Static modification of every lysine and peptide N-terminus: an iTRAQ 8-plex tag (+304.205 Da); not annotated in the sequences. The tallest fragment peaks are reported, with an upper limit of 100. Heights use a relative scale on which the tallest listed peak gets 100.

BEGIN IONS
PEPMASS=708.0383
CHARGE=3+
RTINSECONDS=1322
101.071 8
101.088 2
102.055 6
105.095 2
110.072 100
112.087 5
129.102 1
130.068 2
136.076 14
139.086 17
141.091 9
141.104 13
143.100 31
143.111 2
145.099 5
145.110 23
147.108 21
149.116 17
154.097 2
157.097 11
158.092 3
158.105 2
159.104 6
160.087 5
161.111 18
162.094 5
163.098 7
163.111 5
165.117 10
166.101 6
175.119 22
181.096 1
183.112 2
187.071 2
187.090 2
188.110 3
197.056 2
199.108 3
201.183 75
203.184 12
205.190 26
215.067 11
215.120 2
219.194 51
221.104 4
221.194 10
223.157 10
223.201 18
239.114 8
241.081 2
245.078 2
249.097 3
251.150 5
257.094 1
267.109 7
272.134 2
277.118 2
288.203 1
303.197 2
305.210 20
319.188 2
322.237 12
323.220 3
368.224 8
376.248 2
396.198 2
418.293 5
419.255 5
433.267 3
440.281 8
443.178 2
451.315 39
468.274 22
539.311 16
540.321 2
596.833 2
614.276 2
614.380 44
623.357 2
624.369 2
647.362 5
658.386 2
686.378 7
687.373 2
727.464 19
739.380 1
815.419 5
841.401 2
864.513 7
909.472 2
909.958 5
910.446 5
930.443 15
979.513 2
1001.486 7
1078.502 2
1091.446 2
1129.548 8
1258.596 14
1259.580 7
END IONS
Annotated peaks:
ion	m/z
imm Q	101.071
imm E	102.055
imm H	110.072
imm Y	136.076
whole tag	305.210
a1	440.281
y1	451.315
b1	468.274
b2	539.311
y7++	596.833
y2	614.380
a3	658.386
b3	686.378
y3	727.464
b4	815.419
y4	864.513
b5	930.443
b6	1001.486
b7	1129.548
b8	1258.596
Sequence: YAFEDAQEHIYK
Match probability: 0.99
Elemental formula: C84[13C]14H144N22[15N]2O28 | Theoretical neutral mass: 2121.0992 Da | Mass error: -2.9 ppm | Intensity explained: 37% | Order taken from the database: none

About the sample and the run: The sample was obtained from Acanthochromis polyacanthus. The proteins underwent trypsin digestion. MS used: Q Exactive HF.